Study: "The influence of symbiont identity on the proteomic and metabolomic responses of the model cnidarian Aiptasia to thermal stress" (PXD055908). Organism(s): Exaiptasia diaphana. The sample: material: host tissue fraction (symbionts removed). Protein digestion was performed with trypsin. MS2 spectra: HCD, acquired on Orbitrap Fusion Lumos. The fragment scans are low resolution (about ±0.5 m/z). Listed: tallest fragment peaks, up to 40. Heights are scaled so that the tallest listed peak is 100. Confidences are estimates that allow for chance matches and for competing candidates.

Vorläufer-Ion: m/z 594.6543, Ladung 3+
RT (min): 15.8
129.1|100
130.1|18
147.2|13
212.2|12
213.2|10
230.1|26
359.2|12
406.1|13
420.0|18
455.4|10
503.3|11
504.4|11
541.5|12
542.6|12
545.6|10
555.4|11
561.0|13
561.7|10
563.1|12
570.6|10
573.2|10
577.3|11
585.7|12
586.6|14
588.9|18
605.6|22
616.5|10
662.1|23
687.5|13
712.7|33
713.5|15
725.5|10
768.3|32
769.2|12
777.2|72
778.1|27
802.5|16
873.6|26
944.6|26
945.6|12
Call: TKETIAGHAADALNNKK
Confidence in the match: 99%
Calculated mass: 1780.9432 Da; Precursor error: -1.2 ppm; Intensity explained: 68%; Bond coverage: 12 of 16; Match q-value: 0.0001; From protein: Uncharacterized protein (A0A913WWE5); Residues: 278-294
Identified fragments:
129.1|100 [y1-H2O]
130.1|18 [?]
147.2|13 [y1]
212.2|12 [b2-H2O]
213.2|10 [?]
230.1|26 [b2]
359.2|12 [b3]
406.1|13 [?]
420.0|18 [b8(2+)]
455.4|10 [b9(2+)]
503.3|11 [y4]
504.4|11 [?]
541.5|12 [y10(2+)]
542.6|12 [?]
545.6|10 [?]
555.4|11 [b5-H2O]
561.0|13 [y11-H2O(2+) or y16(3+)]
561.7|10 [?]
563.1|12 [?]
570.6|10 [?]
573.2|10 [b5]
577.3|11 [?]
585.7|12 [?]
586.6|14 [?]
588.9|18 [prec-H2O(3+)]
605.6|22 [y12(2+)]
616.5|10 [y5]
662.1|23 [y13(2+)]
687.5|13 [y6]
712.7|33 [y14(2+)]
713.5|15 [?]
725.5|10 [?]
768.3|32 [?]
769.2|12 [?]
777.2|72 [y15(2+)]
778.1|27 [?]
802.5|16 [y7]
873.6|26 [y8]
944.6|26 [y9]
945.6|12 [y9 iso1]